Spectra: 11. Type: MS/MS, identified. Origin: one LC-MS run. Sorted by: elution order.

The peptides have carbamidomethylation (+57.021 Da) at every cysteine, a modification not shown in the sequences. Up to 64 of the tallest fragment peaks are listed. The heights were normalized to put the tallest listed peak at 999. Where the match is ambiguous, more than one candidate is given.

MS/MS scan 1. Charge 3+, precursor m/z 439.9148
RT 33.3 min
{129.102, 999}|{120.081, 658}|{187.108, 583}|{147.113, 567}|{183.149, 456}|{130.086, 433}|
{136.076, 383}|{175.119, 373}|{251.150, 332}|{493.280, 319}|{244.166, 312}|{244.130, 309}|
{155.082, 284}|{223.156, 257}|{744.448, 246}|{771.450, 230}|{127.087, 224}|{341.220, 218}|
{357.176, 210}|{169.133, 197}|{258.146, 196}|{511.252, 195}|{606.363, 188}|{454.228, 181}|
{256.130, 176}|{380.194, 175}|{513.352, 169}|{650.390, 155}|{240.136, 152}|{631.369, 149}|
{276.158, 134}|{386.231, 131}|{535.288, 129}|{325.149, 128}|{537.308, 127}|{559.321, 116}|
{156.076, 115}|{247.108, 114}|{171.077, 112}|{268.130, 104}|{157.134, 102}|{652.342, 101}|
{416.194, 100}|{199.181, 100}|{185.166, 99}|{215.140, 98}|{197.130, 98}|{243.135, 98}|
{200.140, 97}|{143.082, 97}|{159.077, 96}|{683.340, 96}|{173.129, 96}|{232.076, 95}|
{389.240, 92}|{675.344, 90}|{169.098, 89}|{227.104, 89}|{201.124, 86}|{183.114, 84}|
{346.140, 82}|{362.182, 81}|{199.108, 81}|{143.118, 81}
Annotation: {"y1-H2O": 129.102, "y1-NH3": 130.086, "Imm-Y": 136.076, "y1": 147.113, "y3-NH3 2+": 200.140, "b3-NH3": 346.140, "y8 2+": 386.231, "b4-H2O": 416.194, "y4": 513.352, "y8": 771.450}
Potential peptides:
1. QYAAIGGGSPIRK (good)
Bonds covered: 3 of 12
Neutral mass: 1316.723 Da
Order not shown by the fragments: Q1-I5, G6-S9, P10-R12

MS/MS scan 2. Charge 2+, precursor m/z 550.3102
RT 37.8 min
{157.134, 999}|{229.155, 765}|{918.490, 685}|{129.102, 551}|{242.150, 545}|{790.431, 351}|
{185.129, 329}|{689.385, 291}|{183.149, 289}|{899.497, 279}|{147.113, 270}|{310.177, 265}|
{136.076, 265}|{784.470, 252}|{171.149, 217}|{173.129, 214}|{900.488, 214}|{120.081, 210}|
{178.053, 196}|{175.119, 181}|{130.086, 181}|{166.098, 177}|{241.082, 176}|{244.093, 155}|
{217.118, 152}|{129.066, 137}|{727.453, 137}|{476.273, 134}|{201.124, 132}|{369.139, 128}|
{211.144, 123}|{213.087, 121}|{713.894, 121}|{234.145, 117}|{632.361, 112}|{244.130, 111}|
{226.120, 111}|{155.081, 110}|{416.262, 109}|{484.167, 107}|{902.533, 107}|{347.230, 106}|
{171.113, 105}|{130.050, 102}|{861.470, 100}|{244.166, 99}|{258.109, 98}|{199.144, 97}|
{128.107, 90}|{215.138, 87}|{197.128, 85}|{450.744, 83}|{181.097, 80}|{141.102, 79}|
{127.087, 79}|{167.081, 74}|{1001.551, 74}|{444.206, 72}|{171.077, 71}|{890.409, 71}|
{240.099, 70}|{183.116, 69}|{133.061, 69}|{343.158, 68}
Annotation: {"a2": 173.129, "y1": 175.119, "b2-H2O": 183.116, "b2": 201.124, "y4": 416.262, "y7": 727.453, "y8": 784.470, "y9": 899.497}
Potential peptides:
1. VTDGPTLAVAR (good)
Bonds covered: 5 of 10
Neutral mass: 1098.606 Da
Order not shown by the fragments: V1-T2, P5-L7, A8-A10

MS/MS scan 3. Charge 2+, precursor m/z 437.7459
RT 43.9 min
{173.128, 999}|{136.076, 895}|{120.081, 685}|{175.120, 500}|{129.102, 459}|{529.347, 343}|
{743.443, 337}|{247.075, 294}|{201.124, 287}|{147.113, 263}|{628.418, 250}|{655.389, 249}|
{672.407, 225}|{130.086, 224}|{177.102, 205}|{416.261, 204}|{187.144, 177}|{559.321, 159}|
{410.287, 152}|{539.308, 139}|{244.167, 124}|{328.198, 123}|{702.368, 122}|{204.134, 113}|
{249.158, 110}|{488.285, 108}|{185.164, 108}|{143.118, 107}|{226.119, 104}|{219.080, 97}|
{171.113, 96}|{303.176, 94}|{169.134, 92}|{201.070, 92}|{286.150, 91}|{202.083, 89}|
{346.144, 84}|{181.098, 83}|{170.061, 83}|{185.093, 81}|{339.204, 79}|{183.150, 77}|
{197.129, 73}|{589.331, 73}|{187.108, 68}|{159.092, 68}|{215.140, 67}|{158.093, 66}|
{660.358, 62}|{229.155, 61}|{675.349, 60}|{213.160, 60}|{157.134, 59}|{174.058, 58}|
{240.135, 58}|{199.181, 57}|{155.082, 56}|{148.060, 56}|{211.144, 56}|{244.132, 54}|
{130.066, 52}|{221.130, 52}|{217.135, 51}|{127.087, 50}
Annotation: {"y1-NH3": 158.093, "y1": 175.120, "a2": 219.080, "b2": 247.075, "y2-NH3": 286.150, "y2": 303.176, "b3": 346.144, "y3": 416.261, "y4": 529.347, "y5": 628.418, "y6": 743.443}
Potential peptides:
1. MDVLIQR (firm)
Bonds covered: 6 of 6
Neutral mass: 873.477 Da
Order not shown by the fragments: none

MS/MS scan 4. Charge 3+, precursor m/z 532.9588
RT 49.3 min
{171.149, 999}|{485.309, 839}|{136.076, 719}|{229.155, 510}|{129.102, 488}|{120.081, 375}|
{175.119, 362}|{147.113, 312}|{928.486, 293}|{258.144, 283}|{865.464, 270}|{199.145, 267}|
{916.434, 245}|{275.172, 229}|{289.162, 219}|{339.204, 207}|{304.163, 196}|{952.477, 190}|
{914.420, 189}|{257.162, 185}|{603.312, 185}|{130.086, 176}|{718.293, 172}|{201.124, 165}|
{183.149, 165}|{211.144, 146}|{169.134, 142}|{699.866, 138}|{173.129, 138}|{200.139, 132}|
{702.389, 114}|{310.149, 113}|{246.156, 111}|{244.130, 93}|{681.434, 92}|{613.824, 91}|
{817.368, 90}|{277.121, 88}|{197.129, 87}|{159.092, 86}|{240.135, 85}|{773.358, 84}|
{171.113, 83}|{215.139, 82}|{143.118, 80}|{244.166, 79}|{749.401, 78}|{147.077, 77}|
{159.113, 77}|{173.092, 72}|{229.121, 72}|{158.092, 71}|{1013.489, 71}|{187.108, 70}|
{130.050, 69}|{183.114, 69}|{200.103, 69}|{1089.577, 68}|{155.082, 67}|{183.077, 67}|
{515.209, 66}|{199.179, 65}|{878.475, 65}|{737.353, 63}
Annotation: {"Imm-F": 120.081, "y1-H2O": 129.102, "y1-NH3": 130.086, "y1": 147.113, "a2": 171.149, "b2": 199.145, "y2-H2O": 257.162, "y2-NH3": 258.144, "y2": 275.172, "internal-ATH": 310.149, "internal-PIQ": 339.204, "y4": 485.309, "y10 2+": 613.824, "y6": 681.434, "y12 2+": 699.866, "y13 2+": 749.401, "b8": 916.434, "b9": 1013.489, "y9": 1089.577}
Potential peptides:
1. VVATHFM[+15.9949]NPVPIQK (firm)
Bonds covered: 9 of 13
Source protein: 3-hydroxybutyryl-CoA dehydrogenase (SEPCBS57363_005372, A0ABP0DX52)
Neutral mass: 1595.855 Da
Order not shown by the fragments: A3-T4, F6-N8, P11-I12

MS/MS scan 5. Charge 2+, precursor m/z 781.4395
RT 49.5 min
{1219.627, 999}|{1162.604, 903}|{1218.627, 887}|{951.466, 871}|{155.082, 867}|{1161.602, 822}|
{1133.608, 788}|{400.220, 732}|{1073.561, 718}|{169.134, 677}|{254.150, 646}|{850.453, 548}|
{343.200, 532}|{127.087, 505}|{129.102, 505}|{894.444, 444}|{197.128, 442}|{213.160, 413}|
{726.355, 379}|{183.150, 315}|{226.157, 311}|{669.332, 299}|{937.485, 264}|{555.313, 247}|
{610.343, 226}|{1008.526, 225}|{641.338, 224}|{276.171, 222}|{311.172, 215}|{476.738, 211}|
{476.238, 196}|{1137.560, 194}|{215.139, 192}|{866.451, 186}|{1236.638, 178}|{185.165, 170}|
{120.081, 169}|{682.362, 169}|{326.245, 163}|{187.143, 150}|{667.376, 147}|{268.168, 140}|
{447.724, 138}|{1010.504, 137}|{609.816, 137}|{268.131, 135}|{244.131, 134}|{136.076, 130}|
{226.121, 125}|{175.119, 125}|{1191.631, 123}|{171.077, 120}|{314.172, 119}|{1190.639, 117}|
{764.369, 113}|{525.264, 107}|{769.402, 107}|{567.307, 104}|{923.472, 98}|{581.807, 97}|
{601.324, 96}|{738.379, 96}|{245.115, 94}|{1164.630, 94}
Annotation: {"y1": 175.119, "a2": 185.165, "b2": 213.160, "b3": 326.245, "y12-H2O 2+": 609.816, "y6": 682.362, "y8": 850.453, "y9": 937.485, "y10": 1008.526, "y11": 1137.560, "y12-H2O": 1218.627, "y12-H2O M+1": 1219.627, "y12": 1236.638}
Potential peptides:
1. VLIVEASPAPQGPQR (firm)
Bonds covered: 8 of 14
Source protein: Vacuolar protein sorting-associated protein 35 (vps35, A0ABP0CJ89)
Neutral mass: 1560.864 Da
Order not shown by the fragments: V1-L2, P8-A9, P10-Q14

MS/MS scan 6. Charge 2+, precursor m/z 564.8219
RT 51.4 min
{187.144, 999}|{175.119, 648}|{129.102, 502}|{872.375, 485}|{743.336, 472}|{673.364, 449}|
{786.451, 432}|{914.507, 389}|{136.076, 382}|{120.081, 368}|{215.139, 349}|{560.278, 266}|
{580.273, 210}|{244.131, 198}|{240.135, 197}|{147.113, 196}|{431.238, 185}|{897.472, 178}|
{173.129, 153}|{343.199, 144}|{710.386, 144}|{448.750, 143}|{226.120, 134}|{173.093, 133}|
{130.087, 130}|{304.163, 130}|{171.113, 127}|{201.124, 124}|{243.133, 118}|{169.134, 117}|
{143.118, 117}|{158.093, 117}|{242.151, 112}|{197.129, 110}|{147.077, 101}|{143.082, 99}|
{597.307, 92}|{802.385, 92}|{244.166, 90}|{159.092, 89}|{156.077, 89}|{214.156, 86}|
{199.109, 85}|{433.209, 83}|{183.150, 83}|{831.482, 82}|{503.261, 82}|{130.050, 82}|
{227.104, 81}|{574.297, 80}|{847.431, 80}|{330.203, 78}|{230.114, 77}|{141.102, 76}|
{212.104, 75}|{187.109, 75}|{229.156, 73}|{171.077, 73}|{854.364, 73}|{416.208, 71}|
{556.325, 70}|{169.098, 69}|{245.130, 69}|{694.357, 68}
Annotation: {"y1-NH3": 158.093, "y1": 175.119, "a2": 187.144, "b2-H2O": 197.129, "b2": 215.139, "b3": 343.199, "y3": 431.238, "y7-H2O 2+": 448.750, "y4": 560.278, "y5": 673.364, "y6": 786.451, "y7-NH3": 897.472, "y7": 914.507}
Potential peptides:
1. TLQLLEQQR (firm)
Bonds covered: 6 of 8
Neutral mass: 1127.629 Da
Order not shown by the fragments: T1-L2

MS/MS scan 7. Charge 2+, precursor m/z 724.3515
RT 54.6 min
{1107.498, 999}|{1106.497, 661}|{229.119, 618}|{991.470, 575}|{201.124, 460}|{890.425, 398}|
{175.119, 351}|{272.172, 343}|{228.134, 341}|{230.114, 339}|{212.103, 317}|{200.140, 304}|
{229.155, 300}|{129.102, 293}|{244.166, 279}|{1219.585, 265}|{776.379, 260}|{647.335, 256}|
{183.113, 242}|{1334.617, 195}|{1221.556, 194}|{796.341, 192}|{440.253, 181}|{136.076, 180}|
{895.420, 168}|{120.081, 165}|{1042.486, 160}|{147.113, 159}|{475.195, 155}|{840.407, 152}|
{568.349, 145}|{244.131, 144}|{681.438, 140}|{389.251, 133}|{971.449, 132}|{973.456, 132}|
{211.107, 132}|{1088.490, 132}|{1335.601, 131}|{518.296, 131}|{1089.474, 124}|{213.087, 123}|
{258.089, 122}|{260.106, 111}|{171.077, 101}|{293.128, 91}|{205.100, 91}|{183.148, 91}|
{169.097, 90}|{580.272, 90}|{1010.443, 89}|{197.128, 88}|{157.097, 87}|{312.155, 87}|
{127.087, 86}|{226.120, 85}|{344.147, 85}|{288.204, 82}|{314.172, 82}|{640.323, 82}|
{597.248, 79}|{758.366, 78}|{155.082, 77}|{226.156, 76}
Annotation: {"y1": 175.119, "a2": 201.124, "b2-H2O": 211.107, "b2": 229.119, "y2": 288.204, "internal-DLD": 344.147, "y3": 389.251, "y4": 518.296, "y5": 647.335, "y6-H2O": 758.366, "y6": 776.379, "y7": 890.425, "y8-H2O": 973.456, "y8": 991.470, "y9-H2O": 1088.490, "y9-NH3": 1089.474, "y9": 1106.497, "y10": 1219.585, "y11": 1334.617}
Potential peptides:
1. LDLDTNEEETLR (firm)
Bonds covered: 11 of 11
Source protein: Nuclear envelope pore membrane protein (SEUCBS140593_008080, A0ABP0CL12)
Neutral mass: 1446.688 Da
Order not shown by the fragments: none

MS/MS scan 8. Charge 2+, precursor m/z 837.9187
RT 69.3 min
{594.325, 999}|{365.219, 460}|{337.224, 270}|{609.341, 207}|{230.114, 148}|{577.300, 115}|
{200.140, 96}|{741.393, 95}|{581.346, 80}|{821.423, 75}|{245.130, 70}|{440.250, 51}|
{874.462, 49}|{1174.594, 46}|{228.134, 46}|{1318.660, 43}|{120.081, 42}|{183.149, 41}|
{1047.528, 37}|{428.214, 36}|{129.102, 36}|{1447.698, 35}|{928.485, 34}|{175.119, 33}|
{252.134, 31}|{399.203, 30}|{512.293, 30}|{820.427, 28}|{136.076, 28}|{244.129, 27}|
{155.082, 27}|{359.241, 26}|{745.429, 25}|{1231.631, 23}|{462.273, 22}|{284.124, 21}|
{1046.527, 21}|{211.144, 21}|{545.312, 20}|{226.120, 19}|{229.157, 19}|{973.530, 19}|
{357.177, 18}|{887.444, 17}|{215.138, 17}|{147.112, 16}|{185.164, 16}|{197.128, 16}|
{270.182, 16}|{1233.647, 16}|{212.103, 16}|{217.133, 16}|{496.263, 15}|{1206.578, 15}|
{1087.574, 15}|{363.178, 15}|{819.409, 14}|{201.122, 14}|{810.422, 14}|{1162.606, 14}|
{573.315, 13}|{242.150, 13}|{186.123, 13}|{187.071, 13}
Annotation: {"y1": 175.119, "a2": 200.140, "b2": 228.134, "b3": 357.177, "y3": 359.241, "y8": 874.462, "y9": 973.530, "y10": 1087.574, "y12": 1231.631, "y13": 1318.660, "y14": 1447.698}
Potential peptides:
1. NIESGSNVETVADALR (good)
Bonds covered: 8 of 15
Neutral mass: 1673.823 Da
Order not shown by the fragments: N1-I2, G5-S6, E9-D13, A14-L15

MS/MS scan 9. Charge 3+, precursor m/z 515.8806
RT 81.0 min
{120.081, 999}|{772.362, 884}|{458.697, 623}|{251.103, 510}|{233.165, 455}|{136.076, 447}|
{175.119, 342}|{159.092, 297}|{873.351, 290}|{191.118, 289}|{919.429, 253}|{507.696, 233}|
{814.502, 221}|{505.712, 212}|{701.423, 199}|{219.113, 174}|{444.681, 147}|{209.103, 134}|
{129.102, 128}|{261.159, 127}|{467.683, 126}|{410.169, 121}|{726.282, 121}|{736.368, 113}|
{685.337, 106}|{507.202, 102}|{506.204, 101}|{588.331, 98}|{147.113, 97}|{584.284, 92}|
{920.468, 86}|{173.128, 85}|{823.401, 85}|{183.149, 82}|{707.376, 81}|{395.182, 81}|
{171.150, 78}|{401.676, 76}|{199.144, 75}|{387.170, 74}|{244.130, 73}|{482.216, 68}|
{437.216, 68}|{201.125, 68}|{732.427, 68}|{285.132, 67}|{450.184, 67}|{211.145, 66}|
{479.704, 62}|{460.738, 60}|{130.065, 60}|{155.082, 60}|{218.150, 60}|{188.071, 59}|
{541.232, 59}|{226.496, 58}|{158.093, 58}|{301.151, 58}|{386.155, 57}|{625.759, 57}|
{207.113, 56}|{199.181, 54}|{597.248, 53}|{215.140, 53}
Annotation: {"Imm-F": 120.081, "Imm-Y": 136.076, "y1-NH3": 158.093, "Imm-W": 159.092, "y1": 175.119, "a2": 251.103, "internal-WAH": 395.182, "b6-H2O 2+": 401.676, "y3": 482.216, "y7 2+": 505.712, "y8 2+": 541.232, "y4": 597.248, "y9-NH3 2+": 625.759, "y5": 726.282, "y6": 873.351}
Potential peptides:
1. DYWAHFEDFCR (firm)
Bonds covered: 7 of 10
Neutral mass: 1544.620 Da
Order not shown by the fragments: D1-W3, F9-C10

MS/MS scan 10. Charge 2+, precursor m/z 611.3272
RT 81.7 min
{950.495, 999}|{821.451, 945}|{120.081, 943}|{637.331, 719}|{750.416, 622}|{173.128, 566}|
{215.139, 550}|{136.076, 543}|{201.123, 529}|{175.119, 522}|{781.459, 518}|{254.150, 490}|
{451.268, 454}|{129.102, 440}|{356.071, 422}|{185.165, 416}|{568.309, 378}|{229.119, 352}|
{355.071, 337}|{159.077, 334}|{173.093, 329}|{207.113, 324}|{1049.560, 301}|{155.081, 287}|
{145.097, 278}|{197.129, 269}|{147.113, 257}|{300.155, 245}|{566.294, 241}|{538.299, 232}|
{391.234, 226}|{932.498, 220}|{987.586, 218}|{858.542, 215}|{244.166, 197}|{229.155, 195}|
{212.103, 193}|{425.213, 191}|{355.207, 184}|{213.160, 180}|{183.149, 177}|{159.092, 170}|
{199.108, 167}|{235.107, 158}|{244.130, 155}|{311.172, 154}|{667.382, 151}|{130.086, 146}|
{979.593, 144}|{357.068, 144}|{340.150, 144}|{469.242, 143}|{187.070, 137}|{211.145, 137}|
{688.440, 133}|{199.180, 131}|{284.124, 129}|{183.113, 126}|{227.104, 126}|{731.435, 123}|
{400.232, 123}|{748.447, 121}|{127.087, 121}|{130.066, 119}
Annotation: {"Imm-Y": 136.076, "a2": 145.097, "b2-H2O": 155.081, "b2": 173.093, "y1": 175.119, "a3": 244.166, "b3-H2O": 254.150, "internal-VEA": 300.155, "y3": 451.268, "y4": 566.294, "y5": 637.331, "y6": 750.416, "y7": 821.451, "y8": 950.495, "y9": 1049.560}
Potential peptides:
1. ATVEALADYLR (firm)
Bonds covered: 8 of 10
Neutral mass: 1220.640 Da
Order not shown by the fragments: A1-T2, Y9-L10

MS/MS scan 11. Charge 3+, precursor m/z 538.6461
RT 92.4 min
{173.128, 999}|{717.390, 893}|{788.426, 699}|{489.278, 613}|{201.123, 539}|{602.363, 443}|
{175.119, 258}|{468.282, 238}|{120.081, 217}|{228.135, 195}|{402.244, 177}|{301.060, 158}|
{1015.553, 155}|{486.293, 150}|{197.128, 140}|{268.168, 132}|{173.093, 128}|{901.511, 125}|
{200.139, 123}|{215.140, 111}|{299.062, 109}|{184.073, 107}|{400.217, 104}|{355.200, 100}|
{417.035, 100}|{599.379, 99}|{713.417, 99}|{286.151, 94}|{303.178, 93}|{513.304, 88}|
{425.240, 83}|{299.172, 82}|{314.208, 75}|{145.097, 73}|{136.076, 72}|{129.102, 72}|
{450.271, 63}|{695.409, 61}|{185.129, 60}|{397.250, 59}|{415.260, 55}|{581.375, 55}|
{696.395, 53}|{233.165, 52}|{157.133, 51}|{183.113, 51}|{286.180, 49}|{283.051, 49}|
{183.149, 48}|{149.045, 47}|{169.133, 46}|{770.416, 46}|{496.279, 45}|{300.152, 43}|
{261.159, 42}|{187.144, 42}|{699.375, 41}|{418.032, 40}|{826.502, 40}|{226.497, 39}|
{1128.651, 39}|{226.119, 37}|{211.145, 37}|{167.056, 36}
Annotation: {"internal-TA-CO": 145.097, "internal-AL-CO": 157.133, "internal-TA": 173.093, "a2": 173.128, "y1": 175.119, "b2-H2O": 183.113, "internal-AL": 185.129, "internal-IT-CO": 187.144, "internal-IT-H2O": 197.128, "internal-NI-CO": 200.139, "b2": 201.123, "internal-IT": 215.140, "internal-NI": 228.135, "y2-NH3": 286.151, "internal-IAN": 299.172, "y2": 303.178, "b3": 314.208, "y3": 402.244, "b4": 415.260, "b5-H2O": 468.282, "b5": 486.293, "y4": 489.278, "b6": 599.379, "y5": 602.363, "b7-H2O": 696.395, "y6-NH3": 699.375, "y7-NH3": 770.416, "y9": 1015.553}
Potential peptides:
1. SLITALDIANISVQR (firm)
Bonds covered: 10 of 14
Source protein: Adenyl-nucleotide exchange factor sse1 (SSE1, A0ABP0DL74)
Neutral mass: 1612.916 Da
Order not shown by the fragments: S1-L2, D7-N10

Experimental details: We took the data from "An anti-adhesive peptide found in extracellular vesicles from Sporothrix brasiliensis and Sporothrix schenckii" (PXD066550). Sample species: Sporothrix sp. The digest was prepared with trypsin. Fragmentation by HCD; spectra measured on Orbitrap Exploris 480.